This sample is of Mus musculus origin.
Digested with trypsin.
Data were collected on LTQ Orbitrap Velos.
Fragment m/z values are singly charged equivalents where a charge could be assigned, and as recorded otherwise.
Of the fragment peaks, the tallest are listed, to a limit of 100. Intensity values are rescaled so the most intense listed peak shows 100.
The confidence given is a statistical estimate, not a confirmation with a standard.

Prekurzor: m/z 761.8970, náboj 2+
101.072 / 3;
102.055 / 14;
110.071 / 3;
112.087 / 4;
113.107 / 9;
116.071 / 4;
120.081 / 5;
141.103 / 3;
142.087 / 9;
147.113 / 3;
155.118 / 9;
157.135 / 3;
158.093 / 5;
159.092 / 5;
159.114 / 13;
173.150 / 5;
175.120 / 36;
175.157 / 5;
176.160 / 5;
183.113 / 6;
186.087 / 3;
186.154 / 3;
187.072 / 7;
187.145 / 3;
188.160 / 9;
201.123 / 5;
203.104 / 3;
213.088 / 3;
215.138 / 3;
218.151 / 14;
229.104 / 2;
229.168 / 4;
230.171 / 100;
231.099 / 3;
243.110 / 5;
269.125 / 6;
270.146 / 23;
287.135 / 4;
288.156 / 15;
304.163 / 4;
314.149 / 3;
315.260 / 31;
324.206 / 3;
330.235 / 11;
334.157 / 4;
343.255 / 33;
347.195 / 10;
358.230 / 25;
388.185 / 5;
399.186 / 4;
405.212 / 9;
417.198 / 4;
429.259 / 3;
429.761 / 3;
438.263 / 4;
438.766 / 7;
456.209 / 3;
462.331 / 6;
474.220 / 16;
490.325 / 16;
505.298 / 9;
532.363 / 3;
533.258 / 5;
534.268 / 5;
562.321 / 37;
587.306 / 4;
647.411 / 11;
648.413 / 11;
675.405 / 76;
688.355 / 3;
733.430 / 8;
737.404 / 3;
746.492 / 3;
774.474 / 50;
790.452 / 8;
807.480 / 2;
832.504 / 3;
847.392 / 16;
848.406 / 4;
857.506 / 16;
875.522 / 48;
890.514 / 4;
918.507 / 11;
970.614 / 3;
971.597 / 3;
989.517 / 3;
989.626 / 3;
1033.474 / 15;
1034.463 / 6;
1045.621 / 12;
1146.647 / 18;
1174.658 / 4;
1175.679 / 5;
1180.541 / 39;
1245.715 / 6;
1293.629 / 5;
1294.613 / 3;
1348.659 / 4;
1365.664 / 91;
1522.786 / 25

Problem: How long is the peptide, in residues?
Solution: A total of 11 residues.

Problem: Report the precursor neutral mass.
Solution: Multiplying (m/z − 1.00728) by 2 gives a neutral mass of 1521.779 Da.

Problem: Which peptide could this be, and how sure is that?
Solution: [TMT6plex]-IFWGGQAETER (confident, 99%)

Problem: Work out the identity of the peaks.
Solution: 101.072 is immonium Q, 102.055 is immonium E, 112.087 is immonium R-NH3, 120.081 is immonium F, 158.093 is y1-NH3, 159.092 is immonium W, 175.120 is y1, 230.171 is tag ion, 243.110 is internal GGQ, 287.135 is y2-NH3, 304.163 is y2, 314.149 is internal GGQA, 315.260 is a1, 343.255 is b1, 388.185 is y3-NH3, 405.212 is y3, 462.331 is a2, 490.325 is b2, 648.413 is a3, 733.430 is b4, 790.452 is b5, 847.392 is y8, 890.514 is a6, 918.507 is b6, 1033.474 is y9, 1180.541 is y10, 1522.786 is parent

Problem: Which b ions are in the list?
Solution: b1, b2, b4, b5 and b6.

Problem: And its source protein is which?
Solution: Potassium voltage-gated channel, shaker-related subfamily, beta member 3 (Kcnab3, Q8VD73), residues 160 to 170.

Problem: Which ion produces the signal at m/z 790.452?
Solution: mz=790.452; ion=b5; description=the first 5 residues (IFWGG), charge 1+

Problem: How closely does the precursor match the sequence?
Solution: Referenced to the computed m/z of 761.8962, the error is +1.0 ppm.